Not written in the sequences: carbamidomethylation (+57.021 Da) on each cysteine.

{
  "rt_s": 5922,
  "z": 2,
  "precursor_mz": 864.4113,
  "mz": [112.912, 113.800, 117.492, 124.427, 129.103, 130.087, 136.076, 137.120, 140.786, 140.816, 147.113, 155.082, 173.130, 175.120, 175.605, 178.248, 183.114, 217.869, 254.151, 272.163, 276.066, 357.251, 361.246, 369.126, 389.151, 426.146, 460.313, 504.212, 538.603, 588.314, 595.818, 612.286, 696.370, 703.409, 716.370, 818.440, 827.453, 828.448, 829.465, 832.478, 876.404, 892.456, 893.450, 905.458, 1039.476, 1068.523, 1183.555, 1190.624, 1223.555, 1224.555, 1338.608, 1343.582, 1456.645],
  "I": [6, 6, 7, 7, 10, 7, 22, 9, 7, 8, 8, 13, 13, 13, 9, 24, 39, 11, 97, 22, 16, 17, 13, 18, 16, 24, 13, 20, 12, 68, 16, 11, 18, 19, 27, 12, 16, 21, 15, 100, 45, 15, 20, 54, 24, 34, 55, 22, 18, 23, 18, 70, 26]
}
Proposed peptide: VTALCDYSDENVTIK
Assignment confidence: very high
Runners-up: none close
Chemical formula: C73H118N18O28S | Explained intensity: 41% | Bonds covered: 9 of 14 | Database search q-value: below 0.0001 | Observed mass: 1726.808 Da
Fragment assignments: 254.151 = b3-H2O, 1343.582 = y11, 1183.555 = y10, 905.458 = y8, 183.114 = b2-H2O, 1068.523 = y9, 136.076 = Imm-Y, 272.163 = b3, 703.409 = y6, 276.066 = int(CD), 389.151 = int(LCD), 173.130 = a2, 361.246 = y3, 460.313 = y4, 129.103 = y1-H2O, 147.113 = y1, 130.087 = y1-NH3

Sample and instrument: The material is from Caenorhabditis elegans. Experimental condition: material: whole body; genotype: wild type; treatment: Pseudomonas lurida MYb11; time: 12 h post L4 (young adult); medium: peptone-free medium plates. Digestion of the proteins employed trypsin. Spectra were acquired by HCD fragmentation; the instrument was Orbitrap Fusion Lumos.